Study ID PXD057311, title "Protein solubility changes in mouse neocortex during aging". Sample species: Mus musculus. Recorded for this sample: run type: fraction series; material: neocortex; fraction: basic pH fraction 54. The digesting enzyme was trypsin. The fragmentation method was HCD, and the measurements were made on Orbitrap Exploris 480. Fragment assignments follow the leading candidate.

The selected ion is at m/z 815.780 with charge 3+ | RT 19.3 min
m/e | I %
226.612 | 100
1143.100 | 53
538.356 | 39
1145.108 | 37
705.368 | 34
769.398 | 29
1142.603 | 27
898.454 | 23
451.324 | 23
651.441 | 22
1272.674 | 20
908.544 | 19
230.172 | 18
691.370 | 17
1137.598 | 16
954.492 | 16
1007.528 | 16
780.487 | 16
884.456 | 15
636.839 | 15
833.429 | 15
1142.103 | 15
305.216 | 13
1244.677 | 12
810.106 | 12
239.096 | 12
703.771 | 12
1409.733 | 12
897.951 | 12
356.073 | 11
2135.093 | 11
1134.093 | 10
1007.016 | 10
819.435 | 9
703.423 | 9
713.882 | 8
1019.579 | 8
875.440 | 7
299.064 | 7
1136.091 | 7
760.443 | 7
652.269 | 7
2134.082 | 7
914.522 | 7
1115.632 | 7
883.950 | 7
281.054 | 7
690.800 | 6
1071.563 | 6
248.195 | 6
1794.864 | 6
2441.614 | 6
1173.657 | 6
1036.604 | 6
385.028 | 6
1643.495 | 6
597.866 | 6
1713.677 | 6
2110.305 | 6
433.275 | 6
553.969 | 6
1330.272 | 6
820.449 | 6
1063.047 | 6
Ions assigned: y1 +K[+304.2071] = 451.324; y2 +S = 538.356; y3 +I = 651.441; y4 +E = 780.487; y5 +Q = 908.544; y6 +Q = 1036.604; y7 +H = 1173.657; b1 +[+304.2071]-Q = 433.275; b4 +GGR = 703.423; b5 +G = 760.443; b7 +PG = 914.522; b11 = 1272.674; b11²⁺ = 636.839; b12 +H = 1409.733; b12²⁺ = 705.368; b13²⁺ +Q = 769.398; b14²⁺ +Q = 833.429; b15²⁺ +E = 897.951; b16²⁺ +I = 954.492; y6-NH3 = 1019.579; a11 = 1244.677; parent-NH3³⁺ = 810.106; cleaved tag = 305.216; b15²⁺ iso1 = 898.454
Suggested sequence: [+304.2071]-QGGRGPGAASEHQQEISK[+304.2071] 0.99
Chemical formula: C90[13C]14H171N29[15N]4O34; Calculated mass: 2444.3017 Da; Intensity explained: 42%